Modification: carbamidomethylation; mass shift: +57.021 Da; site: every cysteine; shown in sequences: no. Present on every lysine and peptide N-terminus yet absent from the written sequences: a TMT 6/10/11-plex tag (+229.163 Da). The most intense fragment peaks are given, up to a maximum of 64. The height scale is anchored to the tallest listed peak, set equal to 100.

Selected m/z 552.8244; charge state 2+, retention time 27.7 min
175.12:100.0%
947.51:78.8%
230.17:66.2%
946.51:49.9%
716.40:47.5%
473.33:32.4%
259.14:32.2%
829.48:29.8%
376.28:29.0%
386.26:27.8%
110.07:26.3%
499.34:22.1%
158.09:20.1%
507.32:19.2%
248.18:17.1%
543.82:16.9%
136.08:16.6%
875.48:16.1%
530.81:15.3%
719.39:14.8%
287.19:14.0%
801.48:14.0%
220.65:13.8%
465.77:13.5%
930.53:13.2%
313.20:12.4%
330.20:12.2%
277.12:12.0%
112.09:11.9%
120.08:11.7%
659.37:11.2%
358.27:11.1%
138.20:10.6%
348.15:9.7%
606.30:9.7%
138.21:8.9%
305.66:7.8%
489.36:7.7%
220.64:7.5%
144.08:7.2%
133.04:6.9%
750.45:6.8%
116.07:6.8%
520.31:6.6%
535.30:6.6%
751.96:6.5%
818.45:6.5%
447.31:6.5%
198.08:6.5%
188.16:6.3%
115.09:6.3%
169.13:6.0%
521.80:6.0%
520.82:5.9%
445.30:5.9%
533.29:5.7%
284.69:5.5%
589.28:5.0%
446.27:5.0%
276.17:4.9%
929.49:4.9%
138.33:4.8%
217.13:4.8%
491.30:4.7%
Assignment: GVICGLTR
How sure: 0.99
Elemental formula: C44[13C]4H86N13[15N]O13S
Calculated mass: 1103.6324 Da
Error: +1.7 ppm
Matched intensity: 47%
Bonds covered: 7 of 7
Protein match: Glycerol kinase (glpK, A0A6P1ZDV8)
Species: Oceanidesulfovibrio marinus
Measured neutral mass: 1103.634 Da
Order not shown by the fragments: none
Ions assigned:
112.09  R-17 immonium
133.04  C(cam) immonium
158.09  y1-17
175.12  y1
230.17  whole tag
259.14  y2-17
276.17  y2
287.19  b1
358.27  a2
386.26  b2
446.27  y4
499.34  b3
543.82  p-18^2
589.28  y5-17
606.30  y5
659.37  b4
716.40  b5
719.39  y6
801.48  a6
818.45  y7
829.48  b6
930.53  b7

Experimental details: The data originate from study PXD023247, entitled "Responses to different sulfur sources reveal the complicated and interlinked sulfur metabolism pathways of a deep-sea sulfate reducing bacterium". Source organism: Oceanidesulfovibrio marinus. The sample: run type: fraction series; strain: CS1; material: cells. The sample was digested using trypsin. MS instrument: Q Exactive Plus | fragmentation: HCD.